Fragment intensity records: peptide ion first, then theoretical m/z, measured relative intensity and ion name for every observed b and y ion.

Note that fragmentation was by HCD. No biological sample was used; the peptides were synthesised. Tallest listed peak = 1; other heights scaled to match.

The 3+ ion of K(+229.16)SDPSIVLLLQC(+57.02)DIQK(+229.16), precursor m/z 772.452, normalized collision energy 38
372.708|0.13 = b5^2
376.276|1.00 = y1
429.250|0.60 = b6^2
478.784|1.00 = b7^2
504.334|0.71 = y2
535.326|0.37 = b8^2
560.324|0.70 = b3
617.418|0.44 = y3
732.445|0.36 = y4
744.409|0.49 = b5
857.493|0.37 = b6
892.476|0.49 = y5
956.561|0.30 = b7
1020.535|0.36 = y6
1069.646|0.13 = b8
1133.619|0.27 = y7
1182.729|0.11 = b9
1295.814|0.11 = b10

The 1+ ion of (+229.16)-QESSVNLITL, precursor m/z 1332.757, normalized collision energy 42
233.150|0.01 = y2
358.229|0.89 = b1
487.271|0.87 = b2
574.303|0.79 = b3
661.335|1.00 = b4
760.404|0.37 = b5
874.447|0.75 = b6
987.531|0.07 = b7

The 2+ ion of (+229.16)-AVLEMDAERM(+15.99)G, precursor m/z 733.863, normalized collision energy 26
223.075|0.06 = y2
301.207|0.20 = b1
379.176|0.10 = y3
400.276|0.25 = b2
513.360|0.12 = b3
579.255|0.62 = y5
622.829|0.33 = b9^2
642.402|0.20 = b4
696.347|0.14 = b10^2
773.443|0.09 = b5
825.323|0.12 = y7
888.470|1.00 = b6
954.366|0.06 = y8
959.507|0.11 = b7
1067.450|0.18 = y9
1088.550|0.25 = b8
1166.518|0.12 = y10

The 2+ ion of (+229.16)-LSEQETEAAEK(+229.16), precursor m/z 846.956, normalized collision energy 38
343.254|0.86 = b1
376.276|1.00 = y1
430.286|0.44 = b2
505.318|0.46 = y2
559.329|0.61 = b3
576.355|0.56 = y3
647.393|0.61 = y4
687.387|0.44 = b4
776.435|0.24 = y5
816.430|0.49 = b5
877.483|0.43 = y6
917.478|0.22 = b6
1006.525|0.21 = y7
1046.520|0.51 = b7
1117.557|0.44 = b8
1134.584|0.17 = y8
1188.595|0.27 = b9
1263.627|0.10 = y9
1317.637|0.20 = b10
1350.659|0.29 = y10

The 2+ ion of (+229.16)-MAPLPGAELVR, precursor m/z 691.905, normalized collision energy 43
175.119|0.62 = y1
274.187|0.08 = y2
361.211|1.00 = b1
387.271|0.25 = y3
432.248|0.67 = b2
516.314|0.03 = y4
529.301|0.13 = b3
587.351|0.03 = y5
642.385|0.51 = b4
644.373|0.05 = y6
741.425|0.26 = y7
796.459|0.08 = b6
854.509|0.04 = y8
867.496|0.06 = b7
951.562|0.33 = y9
996.539|0.12 = b8
1022.599|0.17 = y10
1109.623|0.02 = b9

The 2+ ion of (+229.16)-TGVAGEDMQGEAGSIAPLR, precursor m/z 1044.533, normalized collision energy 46
175.119|0.76 = y1
288.203|0.03 = y2
331.218|0.62 = b1
385.256|0.32 = y3
388.239|1.00 = b2
456.293|0.20 = y4
487.308|0.69 = b3
558.345|0.37 = b4
569.377|0.06 = y5
615.366|0.20 = b5
656.409|0.04 = y6
713.430|0.06 = y7
744.409|0.14 = b6
784.468|0.22 = y8
859.436|0.82 = b7
970.532|0.04 = y10
990.476|0.10 = b8
1118.535|0.05 = b9
1175.556|0.04 = b10
1229.631|0.14 = y12